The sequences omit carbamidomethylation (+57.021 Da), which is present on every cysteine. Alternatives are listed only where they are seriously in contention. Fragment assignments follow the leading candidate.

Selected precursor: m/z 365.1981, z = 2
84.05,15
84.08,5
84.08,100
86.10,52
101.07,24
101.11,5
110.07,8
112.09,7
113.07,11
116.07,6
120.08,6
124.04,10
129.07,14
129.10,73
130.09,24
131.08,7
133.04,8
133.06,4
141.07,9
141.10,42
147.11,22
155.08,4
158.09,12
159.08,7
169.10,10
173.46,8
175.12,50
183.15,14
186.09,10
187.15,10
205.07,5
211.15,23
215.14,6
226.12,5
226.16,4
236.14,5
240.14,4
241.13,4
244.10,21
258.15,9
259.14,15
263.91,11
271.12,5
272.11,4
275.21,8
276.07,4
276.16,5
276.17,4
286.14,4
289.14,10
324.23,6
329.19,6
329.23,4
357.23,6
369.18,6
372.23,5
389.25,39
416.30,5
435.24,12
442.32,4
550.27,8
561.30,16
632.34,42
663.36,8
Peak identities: 175.12 (y1 +R); 276.17 (y2 +T); 389.25 (y3 +L); 561.30 (y5 +GD); 632.34 (y6 +A); 169.10 (b2 +PA); 226.12 (b3 +G); 158.09 (y1-NH3); 259.14 (y2-NH3); 372.23 (y3-NH3); 141.10 (a2); 244.10 (internal AGD); 286.14 (internal GDL); 86.10 (imm(L/I)); 112.09 (imm(R-NH3))
Peptide candidates:
1. PAGDLTR [possible]
2. PAGDITR [possible]

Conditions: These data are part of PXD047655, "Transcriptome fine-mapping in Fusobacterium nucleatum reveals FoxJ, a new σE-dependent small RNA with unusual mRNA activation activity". organism=Fusobacterium nucleatum subsp. nucleatum ATCC 23726. The digestion used trypsin. Run on Orbitrap Fusion, fragmented with HCD.